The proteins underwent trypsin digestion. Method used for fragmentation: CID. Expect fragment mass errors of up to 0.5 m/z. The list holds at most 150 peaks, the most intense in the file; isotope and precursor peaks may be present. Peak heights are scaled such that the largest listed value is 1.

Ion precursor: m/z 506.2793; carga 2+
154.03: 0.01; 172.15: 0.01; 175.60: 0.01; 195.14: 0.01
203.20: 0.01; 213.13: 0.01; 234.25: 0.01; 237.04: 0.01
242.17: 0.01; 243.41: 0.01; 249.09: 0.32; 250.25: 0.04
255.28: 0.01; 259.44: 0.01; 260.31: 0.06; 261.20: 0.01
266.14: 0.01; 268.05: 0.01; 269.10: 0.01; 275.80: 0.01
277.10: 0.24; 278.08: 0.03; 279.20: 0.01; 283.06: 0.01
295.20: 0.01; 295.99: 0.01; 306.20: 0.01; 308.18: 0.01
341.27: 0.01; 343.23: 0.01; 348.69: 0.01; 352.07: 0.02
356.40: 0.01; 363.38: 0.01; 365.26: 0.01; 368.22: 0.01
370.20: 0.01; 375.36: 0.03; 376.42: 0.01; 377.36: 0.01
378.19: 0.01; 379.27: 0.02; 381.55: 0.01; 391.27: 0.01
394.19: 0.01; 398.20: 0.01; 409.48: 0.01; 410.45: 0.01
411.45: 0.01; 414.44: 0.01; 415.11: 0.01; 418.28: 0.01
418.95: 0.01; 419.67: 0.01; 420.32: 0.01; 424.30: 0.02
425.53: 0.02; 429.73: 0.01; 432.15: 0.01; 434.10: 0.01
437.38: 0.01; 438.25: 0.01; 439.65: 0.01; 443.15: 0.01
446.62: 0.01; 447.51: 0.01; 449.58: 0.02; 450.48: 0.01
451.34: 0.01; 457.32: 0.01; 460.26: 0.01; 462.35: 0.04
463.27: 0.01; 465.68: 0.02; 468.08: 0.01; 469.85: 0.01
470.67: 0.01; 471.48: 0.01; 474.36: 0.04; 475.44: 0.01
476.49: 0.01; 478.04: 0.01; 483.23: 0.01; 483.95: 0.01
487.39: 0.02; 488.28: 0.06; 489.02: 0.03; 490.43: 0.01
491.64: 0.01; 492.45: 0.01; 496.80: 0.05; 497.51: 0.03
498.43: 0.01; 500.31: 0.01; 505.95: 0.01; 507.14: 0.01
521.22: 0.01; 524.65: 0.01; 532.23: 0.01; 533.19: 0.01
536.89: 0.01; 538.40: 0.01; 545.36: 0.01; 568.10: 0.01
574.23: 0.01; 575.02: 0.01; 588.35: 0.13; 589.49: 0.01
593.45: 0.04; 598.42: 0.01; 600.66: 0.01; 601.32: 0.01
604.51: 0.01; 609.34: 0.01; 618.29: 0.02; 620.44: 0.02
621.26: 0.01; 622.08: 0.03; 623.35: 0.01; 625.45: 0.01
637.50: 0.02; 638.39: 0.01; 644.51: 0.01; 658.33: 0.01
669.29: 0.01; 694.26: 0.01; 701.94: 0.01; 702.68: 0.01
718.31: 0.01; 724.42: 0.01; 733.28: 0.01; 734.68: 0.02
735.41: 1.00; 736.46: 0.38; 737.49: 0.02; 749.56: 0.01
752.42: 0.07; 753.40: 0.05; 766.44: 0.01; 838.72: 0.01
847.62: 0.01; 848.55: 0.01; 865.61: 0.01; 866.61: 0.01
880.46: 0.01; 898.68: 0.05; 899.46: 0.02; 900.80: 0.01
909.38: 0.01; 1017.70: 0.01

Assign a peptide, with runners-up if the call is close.
LYFNVDLK
Estimated probability: 0.99

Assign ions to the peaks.
m/z 249.09: a2
m/z 260.31: y2
m/z 277.10: b2
m/z 375.36: y3
m/z 376.42: y3 isotope
m/z 424.30: b3
m/z 474.36: y4
m/z 475.44: y4 isotope
m/z 497.51: p-H2O 2+
m/z 588.35: y5
m/z 589.49: y5 isotope
m/z 637.50: b5
m/z 638.39: b5 isotope
m/z 735.41: y6
m/z 736.46: y6 isotope
m/z 752.42: b6
m/z 898.68: y7

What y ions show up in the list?
y2, y3, y4, y5, y6 and y7.

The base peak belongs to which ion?
The ion y6 gives the peak at m/z 735.41; it corresponds to the last 6 residues (FNVDLK), charge 1+.